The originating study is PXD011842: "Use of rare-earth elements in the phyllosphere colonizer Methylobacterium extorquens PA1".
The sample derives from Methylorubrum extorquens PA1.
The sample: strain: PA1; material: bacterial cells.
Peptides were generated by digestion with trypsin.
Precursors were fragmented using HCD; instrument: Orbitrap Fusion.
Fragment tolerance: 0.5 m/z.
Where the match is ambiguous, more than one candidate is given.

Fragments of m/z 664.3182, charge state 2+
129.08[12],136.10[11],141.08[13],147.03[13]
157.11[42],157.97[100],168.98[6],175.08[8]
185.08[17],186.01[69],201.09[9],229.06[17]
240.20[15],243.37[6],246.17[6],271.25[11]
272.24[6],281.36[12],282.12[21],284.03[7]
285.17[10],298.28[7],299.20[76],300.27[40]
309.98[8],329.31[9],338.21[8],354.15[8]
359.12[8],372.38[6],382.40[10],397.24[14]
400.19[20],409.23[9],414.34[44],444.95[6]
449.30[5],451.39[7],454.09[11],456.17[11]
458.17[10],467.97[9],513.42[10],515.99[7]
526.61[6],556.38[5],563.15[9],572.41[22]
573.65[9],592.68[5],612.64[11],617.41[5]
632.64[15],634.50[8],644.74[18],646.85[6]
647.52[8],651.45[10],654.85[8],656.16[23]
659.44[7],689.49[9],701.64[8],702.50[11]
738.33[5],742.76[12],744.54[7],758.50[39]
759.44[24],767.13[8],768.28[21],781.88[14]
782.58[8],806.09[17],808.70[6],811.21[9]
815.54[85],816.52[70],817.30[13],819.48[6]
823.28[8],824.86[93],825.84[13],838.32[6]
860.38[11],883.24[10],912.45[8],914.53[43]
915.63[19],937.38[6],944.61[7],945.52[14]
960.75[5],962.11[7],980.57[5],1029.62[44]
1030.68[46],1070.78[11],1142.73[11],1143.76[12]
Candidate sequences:
* NALDVGGEYAYR, probability 99%
Modified residues: none | Chemical formula: C58H86N16O20 | Calculated mass: 1326.6204 Da | Backbone bonds with an ion: 8 of 11 | Neutral mass: 1326.622 Da | Order taken from the database: N1-A2, G7-E8, Y11-R12
Peak labels: 338.21 (y2); 409.23 (y3); 572.41 (y4); 758.50 (y6); 815.54 (y7); 914.53 (y8); 1029.62 (y9); 1142.73 (y10); 186.01 (b2); 299.20 (b3); 414.34 (b4); 513.42 (b5); 281.36 (b3-H2O); 397.24 (b4-NH3); 271.25 (a3); 136.10 (imm(Y)); 759.44 (y6 isotope); 915.63 (y8 isotope)